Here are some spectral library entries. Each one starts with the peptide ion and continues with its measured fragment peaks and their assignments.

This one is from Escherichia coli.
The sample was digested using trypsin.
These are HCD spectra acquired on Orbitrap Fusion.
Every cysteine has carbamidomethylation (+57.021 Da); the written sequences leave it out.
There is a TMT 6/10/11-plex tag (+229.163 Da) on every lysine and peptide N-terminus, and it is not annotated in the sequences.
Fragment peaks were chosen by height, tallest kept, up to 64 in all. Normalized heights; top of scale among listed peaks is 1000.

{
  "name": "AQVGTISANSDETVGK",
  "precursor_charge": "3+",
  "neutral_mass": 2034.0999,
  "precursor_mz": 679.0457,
  "mz": [159.076, 173.128, 183.113, 185.056, 186.087, 201.123, 202.082, 203.066, 213.087, 230.176, 245.077, 273.119, 284.160, 293.185, 299.099, 300.083, 301.214, 317.109, 320.706, 328.114, 329.711, 332.109, 334.703, 343.708, 371.120, 376.282, 377.248, 391.245, 401.277, 415.146, 425.756, 429.272, 432.300, 433.303, 434.761, 443.766, 458.152, 470.280, 500.346, 528.341, 532.372, 579.823, 585.362, 633.419, 642.383, 658.415, 668.399, 686.409, 744.451, 762.462, 771.498, 781.482, 786.425, 799.493, 868.514, 877.488, 886.525, 939.551, 957.562, 964.520, 1071.604, 1078.562, 1158.636, 1273.663],
  "RelativeIntensity": [36, 36, 23, 18, 25, 22, 60, 36, 30, 132, 29, 40, 19, 19, 25, 24, 52, 26, 28, 33, 22, 19, 38, 57, 20, 124, 72, 42, 20, 23, 116, 169, 21, 1000, 86, 48, 25, 22, 43, 145, 357, 30, 163, 233, 50, 63, 136, 430, 50, 91, 56, 64, 21, 250, 89, 72, 173, 68, 95, 46, 66, 30, 18, 27],
  "ion": ["int. GT", "int. IS-28", "int. IS-18", "int. SD-18", "int. AN", "int. IS", "int. NS", "int. SD", "", "", "int. DE", "int. SAN", "", "", "int. NSD-18", "", "b1", "int. NSD", "", "", "", "int. SDE", "", "", "", "y1", "", "", "a2", "", "", "b2", "", "y2", "", "", "", "", "a3", "b3", "y3", "", "b4", "y4", "", "a5", "b5-18", "b5", "y5-18", "y5", "a6", "b6-18", "", "b6", "b7-18", "y6", "b7", "b8-18", "b8", "y7", "b9", "y8", "b10", "b11"]
}
ID confidence: near certain, 99%